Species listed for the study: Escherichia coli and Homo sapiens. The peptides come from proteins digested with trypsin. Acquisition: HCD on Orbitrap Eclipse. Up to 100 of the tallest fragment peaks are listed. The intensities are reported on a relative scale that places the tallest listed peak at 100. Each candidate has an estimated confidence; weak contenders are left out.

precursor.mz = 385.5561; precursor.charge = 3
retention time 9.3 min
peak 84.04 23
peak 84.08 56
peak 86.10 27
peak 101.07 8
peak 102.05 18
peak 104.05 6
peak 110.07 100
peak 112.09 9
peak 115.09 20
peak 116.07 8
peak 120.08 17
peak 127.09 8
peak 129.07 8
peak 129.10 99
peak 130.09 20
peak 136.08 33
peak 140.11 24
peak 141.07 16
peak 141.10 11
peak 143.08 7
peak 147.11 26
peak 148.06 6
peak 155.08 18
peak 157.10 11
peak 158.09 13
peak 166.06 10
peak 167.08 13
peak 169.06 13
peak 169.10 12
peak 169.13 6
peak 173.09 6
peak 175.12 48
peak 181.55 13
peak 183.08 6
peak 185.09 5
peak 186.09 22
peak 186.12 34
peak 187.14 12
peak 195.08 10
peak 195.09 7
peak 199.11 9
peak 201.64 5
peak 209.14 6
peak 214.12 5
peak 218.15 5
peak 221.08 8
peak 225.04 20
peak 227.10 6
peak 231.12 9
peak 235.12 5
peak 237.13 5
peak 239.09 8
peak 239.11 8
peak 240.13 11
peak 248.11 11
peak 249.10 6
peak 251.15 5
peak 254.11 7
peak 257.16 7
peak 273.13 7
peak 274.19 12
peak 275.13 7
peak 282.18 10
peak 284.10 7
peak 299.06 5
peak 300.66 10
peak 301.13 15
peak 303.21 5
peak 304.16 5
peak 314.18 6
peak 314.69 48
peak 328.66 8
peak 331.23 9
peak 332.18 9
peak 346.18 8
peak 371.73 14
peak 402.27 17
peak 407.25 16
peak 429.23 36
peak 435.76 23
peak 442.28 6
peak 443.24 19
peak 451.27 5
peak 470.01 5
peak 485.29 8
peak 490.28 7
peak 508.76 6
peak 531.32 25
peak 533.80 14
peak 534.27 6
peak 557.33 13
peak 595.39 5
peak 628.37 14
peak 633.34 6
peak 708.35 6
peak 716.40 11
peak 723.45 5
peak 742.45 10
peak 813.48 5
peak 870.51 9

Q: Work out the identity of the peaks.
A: {"148.06": "y1", "332.18": "y2", "429.23": "y3", "557.33": "y4", "742.45": "y6", "371.73": "y6 2+", "813.48": "y7", "407.25": "y7 2+", "870.51": "y8", "435.76": "y8 2+", "485.29": "y9 2+", "186.09": "b2", "533.80": "y10-NH3 2+", "169.06": "b2-NH3", "158.09": "a2", "257.16": "a3", "84.04": "E-H2O immonium", "84.08": "K-NH3 immonium", "102.05": "E immonium"}

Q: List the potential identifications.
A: ANVGAGKKPK[Propionyl]E
Est. probability: 90%
Could also be: n/a

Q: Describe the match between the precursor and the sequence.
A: The mass error is +0.8 ppm, as the calculated m/z is 385.5558.

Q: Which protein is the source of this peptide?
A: Small ribosomal subunit protein eS24 (RPS24, P62847, Homo sapiens), residues 123 to 133.

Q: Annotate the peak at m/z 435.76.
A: The peak at m/z 435.76 is assigned to y8 2+, which represents the last 8 residues (GAGKKPKE), charge 2+.

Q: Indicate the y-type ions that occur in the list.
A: y1, y2, y3, y4, y6, y7, y8 and y9.